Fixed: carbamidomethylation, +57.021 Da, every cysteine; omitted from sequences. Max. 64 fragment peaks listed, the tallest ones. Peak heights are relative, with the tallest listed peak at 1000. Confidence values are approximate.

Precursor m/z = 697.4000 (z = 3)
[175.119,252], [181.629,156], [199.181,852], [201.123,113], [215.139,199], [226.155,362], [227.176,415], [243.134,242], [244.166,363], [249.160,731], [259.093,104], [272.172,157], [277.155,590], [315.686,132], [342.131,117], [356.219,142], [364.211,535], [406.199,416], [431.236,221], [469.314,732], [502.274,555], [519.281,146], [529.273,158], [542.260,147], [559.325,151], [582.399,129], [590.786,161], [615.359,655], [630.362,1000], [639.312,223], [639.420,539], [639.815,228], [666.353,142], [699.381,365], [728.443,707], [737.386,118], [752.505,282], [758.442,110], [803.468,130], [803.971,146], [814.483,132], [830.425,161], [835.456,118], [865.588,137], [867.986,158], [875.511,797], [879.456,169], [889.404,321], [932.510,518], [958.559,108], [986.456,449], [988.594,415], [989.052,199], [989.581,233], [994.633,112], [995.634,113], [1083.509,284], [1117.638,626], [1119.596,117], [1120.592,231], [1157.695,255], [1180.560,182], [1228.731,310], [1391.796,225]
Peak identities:
199.181 → a2
469.314 → y4
639.420 → y6
932.510 → y16 2+
406.199 → int(YEL)
227.176 → b2
244.166 → y2
226.155 → y2-H2O
1228.731 → y11
752.505 → y7
1157.695 → y10
1391.796 → y12
989.052 → y17 2+
867.986 → y15 2+
519.281 → int(YELL)
803.971 → y14 2+ 13C
356.219 → b3
865.588 → y8
803.468 → y14 2+
582.399 → y5
995.634 → y9 13C
994.633 → y9
Best match: ILEETLYAYELLGIPKPK 99%
PTMs: none; Elemental formula: C100H160N20O28; Share of listed intensity explained: 35%; Bond coverage: 14 of 17; Observed mass: 2089.178 Da; Residues the ladder does not order: T5-L6, P15-K16, P17-K18

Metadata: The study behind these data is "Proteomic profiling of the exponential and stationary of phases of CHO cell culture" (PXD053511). Organism(s): Cricetulus griseus. Sample details: strain: CHO-K1GS (non-antibody producing); material: cell pellet; medium: CD FortiCHO with 4 mM L-glutamine; treatment: cycloheximide before harvest; dose: 100 µg/ml for 5 min; time: 96 h (exponential phase). Cleaved with trypsin. MS2 spectra: HCD, acquired on Orbitrap Eclipse.